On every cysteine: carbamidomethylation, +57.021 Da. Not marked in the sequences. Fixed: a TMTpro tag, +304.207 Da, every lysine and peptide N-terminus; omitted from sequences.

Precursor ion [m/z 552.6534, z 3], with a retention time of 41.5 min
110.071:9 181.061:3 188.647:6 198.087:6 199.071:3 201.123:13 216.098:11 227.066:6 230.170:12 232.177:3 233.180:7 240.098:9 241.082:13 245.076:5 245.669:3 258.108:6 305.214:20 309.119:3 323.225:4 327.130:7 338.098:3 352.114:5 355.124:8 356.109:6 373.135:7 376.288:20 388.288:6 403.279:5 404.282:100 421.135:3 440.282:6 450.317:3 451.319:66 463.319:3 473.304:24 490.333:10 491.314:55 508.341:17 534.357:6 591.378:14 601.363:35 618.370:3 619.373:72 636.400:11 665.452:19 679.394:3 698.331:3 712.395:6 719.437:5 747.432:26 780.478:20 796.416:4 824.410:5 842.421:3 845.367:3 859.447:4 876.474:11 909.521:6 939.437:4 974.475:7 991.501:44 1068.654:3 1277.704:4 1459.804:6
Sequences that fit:
* VSQQEDITK 99%
Modified residues: only the fixed ones; Molecular formula: C59[13C]14H124N14[15N]4O24; Error: -0.2 ppm; Intensity explained: 75%; Backbone bonds with an ion: 7 of 8; Source protein: Inositol monophosphatase 1 (Impa1, P97697); Position in protein: 148-156; Species: Rattus norvegicus; Order taken from the database: I7-T8
Annotated peaks:
110.071 9 ?
181.061 3 ?
188.647 6 ?
198.087 6 int SQ-H2O
199.071 3 ?
201.123 13 ?
216.098 11 int SQ
227.066 6 int ED-H2O
230.170 12 ?
232.177 3 ?
233.180 7 ?
240.098 9 int QE-H2O
241.082 13 ?
245.076 5 int ED
245.669 3 ?
258.108 6 int QE
305.214 20 intact tag
309.119 3 ?
323.225 4 ?
327.130 7 ?
338.098 3 ?
352.114 5 ?
355.124 8 int QED-H2O
356.109 6 ?
373.135 7 int QED
376.288 20 a1
388.288 6 ?
403.279 5 ?
404.282 100 b1
421.135 3 ?
440.282 6 ?
450.317 3 ?
451.319 66 y1
463.319 3 a2
473.304 24 b2-H2O
490.333 10 ?
491.314 55 b2
508.341 17 ?
534.357 6 y2-H2O
591.378 14 a3
601.363 35 b3-H2O
618.370 3 ?
619.373 72 b3
636.400 11 ?
665.452 19 y3
679.394 3 ?
698.331 3 ?
712.395 6 ?
719.437 5 a4
747.432 26 b4
780.478 20 y4
796.416 4 ?
824.410 5 ?
842.421 3 ?
845.367 3 ?
859.447 4 b5-NH3
876.474 11 b5
909.521 6 y5
939.437 4 ?
974.475 7 b6-NH3
991.501 44 b6
1068.654 3 ?
1277.704 4 ?
1459.804 6 ?

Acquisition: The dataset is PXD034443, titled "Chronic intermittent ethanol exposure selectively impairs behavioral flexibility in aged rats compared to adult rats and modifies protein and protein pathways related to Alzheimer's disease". Species sampled: Rattus norvegicus. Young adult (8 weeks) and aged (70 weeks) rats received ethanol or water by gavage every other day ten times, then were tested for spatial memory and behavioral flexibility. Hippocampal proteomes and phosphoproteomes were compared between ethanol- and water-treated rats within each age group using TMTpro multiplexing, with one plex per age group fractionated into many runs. Sample details: material: hippocampus; time: aged (70 weeks old at start); tmt mix: ethanol gavage and water gavage rats; fraction: 21. The sample was digested using trypsin. Instrument | Q Exactive HF.